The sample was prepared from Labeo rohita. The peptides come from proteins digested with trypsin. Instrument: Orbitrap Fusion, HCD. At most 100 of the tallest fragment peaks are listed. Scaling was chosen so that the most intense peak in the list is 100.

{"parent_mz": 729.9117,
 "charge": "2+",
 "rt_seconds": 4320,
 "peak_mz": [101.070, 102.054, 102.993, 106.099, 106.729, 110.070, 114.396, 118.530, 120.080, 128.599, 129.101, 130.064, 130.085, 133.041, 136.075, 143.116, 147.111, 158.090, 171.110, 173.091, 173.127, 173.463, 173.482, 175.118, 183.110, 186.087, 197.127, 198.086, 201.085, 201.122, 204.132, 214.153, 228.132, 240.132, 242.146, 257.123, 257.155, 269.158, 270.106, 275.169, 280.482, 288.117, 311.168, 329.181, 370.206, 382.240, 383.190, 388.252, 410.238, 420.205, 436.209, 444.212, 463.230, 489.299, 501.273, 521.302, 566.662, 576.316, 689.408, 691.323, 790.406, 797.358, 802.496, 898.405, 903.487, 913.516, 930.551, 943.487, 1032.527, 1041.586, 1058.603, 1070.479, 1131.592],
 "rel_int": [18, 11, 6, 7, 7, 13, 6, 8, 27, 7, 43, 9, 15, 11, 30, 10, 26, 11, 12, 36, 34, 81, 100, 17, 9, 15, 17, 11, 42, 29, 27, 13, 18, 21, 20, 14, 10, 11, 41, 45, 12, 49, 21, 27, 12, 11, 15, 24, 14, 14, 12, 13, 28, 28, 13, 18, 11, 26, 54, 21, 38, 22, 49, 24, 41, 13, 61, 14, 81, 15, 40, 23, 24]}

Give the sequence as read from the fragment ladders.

Precursor record: m/z 729.9117 | charge 2+ | neutral mass 1457.809 Da.

Take water plus a proton (19.018) as the start and read the y series from the C-terminus:
y1 147.111: +128.093 = K
y2 204.132: +57.021 = G
y3 275.169: +71.037 = A
y4 388.252: +113.083 = L/I
y5 489.299: +101.047 = T
y7 689.408: +200.109 = tentatively L/I + S, or T + V, order unknown
y8 802.496: +113.088 = L/I
y9 930.551: +128.055 = Q
y10 1058.603: +128.052 = Q
What remains between the final y ion and the whole peptide (MH+)? 400.21 = a stretch that the mass alone does not identify

From a start of one proton (1.007), the b ions read from the N-terminal end:
b2 201.085: +200.078 = tentatively A + E, order unknown
b3 288.117: +87.032 = S

The complement of y 1058.603 lies 113.10 from b 288.117: L/I

That gives [200.078]SLQQL[200.109]TLAGK; these steps do not settle the rest. Leu and Ile weigh the same, so both are written L.

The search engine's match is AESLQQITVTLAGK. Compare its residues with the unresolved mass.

AE weighs 200.080, for the gap of 200.078.
TV weighs 200.116, for the gap of 200.109.
Whole peptide: calculated 1457.809 Da, measured 1457.809.

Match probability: 0.99
Interpreted peaks: {"101.070": "Imm-Q", "102.054": "Imm-E", "129.101": "y1-H2O", "130.085": "y1-NH3", "147.111": "y1", "173.091": "a2", "201.085": "b2", "204.132": "y2", "242.146": "LAG internal", "270.106": "b3-H2O", "275.169": "y3", "288.117": "b3", "311.168": "SLQ-H2O internal", "329.181": "SLQ internal", "370.206": "LQQ internal", "383.190": "b4-H2O", "388.252": "y4", "489.299": "y5", "521.302": "y10-NH3++", "689.408": "y7", "802.496": "y8", "913.516": "y9-NH3", "930.551": "y9", "1041.586": "y10-NH3", "1058.603": "y10"}